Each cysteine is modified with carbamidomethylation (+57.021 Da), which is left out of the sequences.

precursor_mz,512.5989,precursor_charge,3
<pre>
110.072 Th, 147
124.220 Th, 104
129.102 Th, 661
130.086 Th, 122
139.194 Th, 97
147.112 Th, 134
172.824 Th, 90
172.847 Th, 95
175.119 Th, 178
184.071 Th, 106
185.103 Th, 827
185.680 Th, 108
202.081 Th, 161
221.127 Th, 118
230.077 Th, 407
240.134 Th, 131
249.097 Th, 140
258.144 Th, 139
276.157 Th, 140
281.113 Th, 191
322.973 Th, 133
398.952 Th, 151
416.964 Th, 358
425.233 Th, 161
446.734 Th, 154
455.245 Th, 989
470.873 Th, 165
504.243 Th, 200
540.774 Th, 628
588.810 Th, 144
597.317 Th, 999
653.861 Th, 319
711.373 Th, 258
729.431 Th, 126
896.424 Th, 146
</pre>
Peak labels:
| m/z | ion |
|---|---|
| 147.112 | y1 |
| 276.157 | y2 |
| 540.774 | y8++ |
| 597.317 | y9++ |
| 653.861 | y10++ |
| 711.373 | y11++ |
| 230.077 | b2 |
| 129.102 | y1-H2O |
| 130.086 | y1-NH3 |
| 258.144 | y2-H2O |
| 588.810 | y9-NH3++ |
| 202.081 | a2 |
Proposed sequence: NDILYRDNQKEK (prob. 99%)
Formula: C65H106N20O23; Calculated mass: 1534.7740 Da; Intensity explained: 46%; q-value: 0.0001; Protein: Teichoic acid biosynthesis protein F (BATR1942_15750, A0ABN3ZDI9); Residues: 524-535; Protein's organism: Bacillus atrophaeus; Order not shown by the fragments: Y5-K10

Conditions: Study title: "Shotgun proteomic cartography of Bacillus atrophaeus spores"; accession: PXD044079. Material from Bacillus atrophaeus ATCC 9372 was analysed. Recorded for this sample: strain: ATCC 9372; material: spores; extract: SDS-PAGE single band, trypsin digest. Proteolytic enzyme: trypsin. Data were collected on Q Exactive HF.